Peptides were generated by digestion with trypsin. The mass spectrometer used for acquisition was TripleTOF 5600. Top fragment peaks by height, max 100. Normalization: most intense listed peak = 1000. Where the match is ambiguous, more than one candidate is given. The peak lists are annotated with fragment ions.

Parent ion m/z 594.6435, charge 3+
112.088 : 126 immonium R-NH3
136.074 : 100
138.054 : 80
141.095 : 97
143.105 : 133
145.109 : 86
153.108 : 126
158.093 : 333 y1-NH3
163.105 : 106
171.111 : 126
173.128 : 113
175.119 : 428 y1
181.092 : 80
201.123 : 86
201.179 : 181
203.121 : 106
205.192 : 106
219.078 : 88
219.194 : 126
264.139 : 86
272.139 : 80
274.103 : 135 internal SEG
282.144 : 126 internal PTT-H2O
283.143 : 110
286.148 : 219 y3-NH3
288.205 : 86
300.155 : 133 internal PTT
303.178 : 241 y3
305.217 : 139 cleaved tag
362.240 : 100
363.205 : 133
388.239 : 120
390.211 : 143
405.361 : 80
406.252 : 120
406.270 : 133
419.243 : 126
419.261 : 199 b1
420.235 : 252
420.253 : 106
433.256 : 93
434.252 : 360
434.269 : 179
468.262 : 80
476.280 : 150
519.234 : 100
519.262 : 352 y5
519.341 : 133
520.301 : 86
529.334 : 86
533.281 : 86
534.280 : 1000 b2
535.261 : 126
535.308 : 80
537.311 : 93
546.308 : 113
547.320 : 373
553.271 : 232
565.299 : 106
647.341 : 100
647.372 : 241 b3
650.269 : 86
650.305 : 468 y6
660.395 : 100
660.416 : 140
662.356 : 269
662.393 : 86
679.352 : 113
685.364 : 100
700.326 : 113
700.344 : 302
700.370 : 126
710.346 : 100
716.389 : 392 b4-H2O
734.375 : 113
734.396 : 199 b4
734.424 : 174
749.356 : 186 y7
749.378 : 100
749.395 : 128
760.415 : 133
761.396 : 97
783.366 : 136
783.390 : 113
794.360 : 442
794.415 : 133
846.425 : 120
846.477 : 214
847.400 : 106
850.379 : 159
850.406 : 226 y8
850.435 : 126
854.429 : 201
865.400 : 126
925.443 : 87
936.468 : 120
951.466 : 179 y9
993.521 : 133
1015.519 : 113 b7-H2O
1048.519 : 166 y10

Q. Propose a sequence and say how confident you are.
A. (itraq8)-NDLSPTTVMSEGAR (secure)

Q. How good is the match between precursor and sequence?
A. We calculate m/z 594.6383, so the error is +8.7 ppm.

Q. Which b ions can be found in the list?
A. b1, b2, b3 and b4.